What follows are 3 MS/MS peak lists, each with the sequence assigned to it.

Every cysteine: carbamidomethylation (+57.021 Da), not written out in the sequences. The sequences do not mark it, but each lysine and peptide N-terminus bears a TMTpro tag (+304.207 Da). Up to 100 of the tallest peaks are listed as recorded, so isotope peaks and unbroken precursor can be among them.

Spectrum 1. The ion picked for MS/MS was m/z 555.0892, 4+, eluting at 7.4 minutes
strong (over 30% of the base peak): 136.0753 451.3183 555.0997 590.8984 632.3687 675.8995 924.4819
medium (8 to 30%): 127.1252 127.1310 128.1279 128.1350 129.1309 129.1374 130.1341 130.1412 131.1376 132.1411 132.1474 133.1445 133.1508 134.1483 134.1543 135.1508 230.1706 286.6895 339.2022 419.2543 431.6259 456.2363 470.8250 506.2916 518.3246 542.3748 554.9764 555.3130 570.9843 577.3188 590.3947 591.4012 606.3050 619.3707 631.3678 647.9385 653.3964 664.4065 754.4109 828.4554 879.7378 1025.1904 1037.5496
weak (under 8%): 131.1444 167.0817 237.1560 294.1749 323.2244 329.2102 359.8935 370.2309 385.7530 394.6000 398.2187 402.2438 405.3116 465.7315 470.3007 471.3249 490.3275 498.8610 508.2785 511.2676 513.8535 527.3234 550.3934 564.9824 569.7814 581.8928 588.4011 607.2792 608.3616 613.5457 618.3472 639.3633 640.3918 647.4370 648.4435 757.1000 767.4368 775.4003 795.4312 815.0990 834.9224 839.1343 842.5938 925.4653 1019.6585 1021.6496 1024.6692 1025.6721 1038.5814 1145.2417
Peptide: NVNYEIPSLKK
P(correct): 99%
Chemical formula: C83[13C]21H172N18[15N]6O27 | Monoisotopic mass: 2216.3350 Da | Explained intensity: 54% | Bonds covered: 9 of 10
Peak labels: 451.3183: y1; 498.8610: y3^2+; 542.3748: y4^2+; 590.8984: y5^2+; 647.4370: y6^2+; 419.2543: b1; 518.3246: b2; 632.3687: b3; 795.4312: b4; 924.4819: b5; 1037.5496: b6; 581.8928: y5-H2O^2+; 490.3275: a2; 767.4368: a4; 136.0753: immonium Y; 127.1252: reporter ion; 127.1310: reporter ion; 128.1279: reporter ion; 128.1350: reporter ion; 129.1309: reporter ion; 129.1374: reporter ion; 130.1341: reporter ion; 130.1412: reporter ion; 131.1376: reporter ion; 131.1444: reporter ion; 132.1411: reporter ion; 132.1474: reporter ion; 133.1445: reporter ion; 133.1508: reporter ion; 134.1483: reporter ion; 134.1543: reporter ion; 135.1508: reporter ion; 591.4012: y5^2+ M+1

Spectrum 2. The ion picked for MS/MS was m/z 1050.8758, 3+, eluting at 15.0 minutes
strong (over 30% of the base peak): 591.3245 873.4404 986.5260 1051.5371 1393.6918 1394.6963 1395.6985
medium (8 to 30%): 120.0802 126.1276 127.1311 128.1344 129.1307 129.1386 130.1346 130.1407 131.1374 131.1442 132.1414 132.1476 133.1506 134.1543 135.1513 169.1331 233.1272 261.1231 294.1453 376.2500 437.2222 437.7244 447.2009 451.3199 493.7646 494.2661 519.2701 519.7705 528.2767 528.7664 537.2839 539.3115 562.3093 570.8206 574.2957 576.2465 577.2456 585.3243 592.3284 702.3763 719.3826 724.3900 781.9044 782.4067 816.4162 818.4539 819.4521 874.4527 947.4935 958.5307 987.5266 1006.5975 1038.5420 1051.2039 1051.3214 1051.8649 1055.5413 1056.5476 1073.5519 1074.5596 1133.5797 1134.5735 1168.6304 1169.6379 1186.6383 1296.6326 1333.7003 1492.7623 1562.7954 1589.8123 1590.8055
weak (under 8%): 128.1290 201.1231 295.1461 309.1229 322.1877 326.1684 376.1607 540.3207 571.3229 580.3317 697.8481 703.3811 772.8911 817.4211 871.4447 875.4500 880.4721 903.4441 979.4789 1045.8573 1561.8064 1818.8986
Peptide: AYYNGISLFNNPVPYWEVQPATFR
P(correct): 99%
Chemical formula: C144[13C]7H213N33[15N]2O39 | Monoisotopic mass: 3149.5935 Da | Explained intensity: 72% | Bonds covered: 20 of 23
Peak labels: 322.1877: y2; 494.2661: y4; 591.3245: y5; 719.3826: y6; 818.4539: y7; 947.4935: y8; 1133.5797: y9; 1296.6326: y10; 1393.6918: y11; 1492.7623: y12; 1589.8123: y13; 376.2500: b1; 539.3115: b2; 702.3763: b3; 816.4162: b4; 873.4404: b5; 986.5260: b6; 1073.5519: b7; 1186.6383: b8; 1333.7003: b9; 1561.8064: b11; 574.2957: y5-NH3; 1055.5413: b7-H2O; 1056.5476: b7-NH3; 1168.6304: b8-H2O; 958.5307: a6; 201.1231: internal IS; 233.1272: internal PY-CO; 261.1231: internal PY; 376.1607: internal FNN; 447.2009: internal PYW; 576.2465: internal PYWE; 120.0802: immonium F; 126.1276: reporter ion; 127.1311: reporter ion; 128.1290: reporter ion; 128.1344: reporter ion; 129.1307: reporter ion; 129.1386: reporter ion; 130.1346: reporter ion; 130.1407: reporter ion; 131.1374: reporter ion; 131.1442: reporter ion; 132.1414: reporter ion; 132.1476: reporter ion; 133.1506: reporter ion; 134.1543: reporter ion; 135.1513: reporter ion; 577.2456: internal PYWE M+1; 592.3284: y5 M+1; 703.3811: b3 M+1; 817.4211: b4 M+1; 819.4521: y7 M+1; 987.5266: b6 M+1; 1074.5596: b7 M+1; 1134.5735: y9 M+1; 1169.6379: b8-H2O M+1; 1394.6963: y11 M+1; 1395.6985: y11 M+2; 1590.8055: y13 M+1

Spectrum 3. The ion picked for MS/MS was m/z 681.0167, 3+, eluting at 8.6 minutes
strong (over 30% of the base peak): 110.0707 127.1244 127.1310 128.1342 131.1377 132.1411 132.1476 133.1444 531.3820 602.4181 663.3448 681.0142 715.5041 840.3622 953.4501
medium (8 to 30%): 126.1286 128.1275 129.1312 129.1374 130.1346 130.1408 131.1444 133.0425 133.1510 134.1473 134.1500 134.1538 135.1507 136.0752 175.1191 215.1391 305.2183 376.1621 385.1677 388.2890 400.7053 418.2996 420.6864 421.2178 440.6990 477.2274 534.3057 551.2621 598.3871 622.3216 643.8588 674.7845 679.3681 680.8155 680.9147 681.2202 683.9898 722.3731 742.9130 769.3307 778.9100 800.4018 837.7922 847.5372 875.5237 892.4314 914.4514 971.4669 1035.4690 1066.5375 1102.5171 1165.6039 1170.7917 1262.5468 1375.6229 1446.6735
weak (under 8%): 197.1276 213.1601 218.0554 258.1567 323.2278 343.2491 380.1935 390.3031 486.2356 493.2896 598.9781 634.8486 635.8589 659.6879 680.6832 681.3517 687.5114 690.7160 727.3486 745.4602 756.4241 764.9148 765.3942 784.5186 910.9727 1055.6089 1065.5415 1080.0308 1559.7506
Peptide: ILALCMGNHELYM[Oxidation]R
P(correct): 99%
Chemical formula: C82[13C]7H146N22[15N]2O24S3 | Monoisotopic mass: 2040.0279 Da | Explained intensity: 61% | Bonds covered: 10 of 13
Peak labels: 175.1191: y1; 727.3486: y5; 1035.4690: y8; 418.2996: b1; 531.3820: b2; 602.4181: b3; 715.5041: b4; 875.5237: b5; 722.3731: b10^2+; 778.9100: b11^2+; 258.1567: y2-CH4SO; 421.2178: y3-CH4SO; 534.3057: y4-CH4SO; 663.3448: y5-CH4SO; 800.4018: y6-CH4SO; 914.4514: y7-CH4SO; 971.4669: y8-CH4SO; 1262.5468: y10-CH4SO; 1375.6229: y11-CH4SO; 1559.7506: y13-CH4SO; 390.3031: a1; 687.5114: a4; 847.5372: a5; 659.6879: p-CH4SO^3+; 681.0142: p^3+; 380.1935: internal HEL; 110.0707: immonium H; 133.0425: immonium C(cam); 136.0752: immonium Y; 126.1286: reporter ion; 127.1244: reporter ion; 127.1310: reporter ion; 128.1275: reporter ion; 128.1342: reporter ion; 129.1312: reporter ion; 129.1374: reporter ion; 130.1346: reporter ion; 130.1408: reporter ion; 131.1377: reporter ion; 131.1444: reporter ion; 132.1411: reporter ion; 132.1476: reporter ion; 133.1444: reporter ion; 133.1510: reporter ion; 134.1473: reporter ion; 134.1500: reporter ion; 134.1538: reporter ion; 135.1507: reporter ion; 681.3517: p^3+ M+1

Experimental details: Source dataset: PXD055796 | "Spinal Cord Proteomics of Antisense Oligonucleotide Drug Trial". The sample material stems from Homo sapiens. Post-mortem spinal cord tissue from C9orf72 ALS patients treated with the antisense oligonucleotide BIIB078, untreated C9orf72 ALS cases and controls was profiled by global proteomics to assess target engagement and proteome changes. Samples were TMT-multiplexed in two batches, each fractionated offline by high-pH reversed-phase chromatography. Experimental condition: run type: fraction series; material: spinal cord tissue; extract: high-pH reversed-phase peptide fraction; fraction: 24. Enzyme used for proteolysis: trypsin. Instrument = Orbitrap Astral; fragmentation = HCD.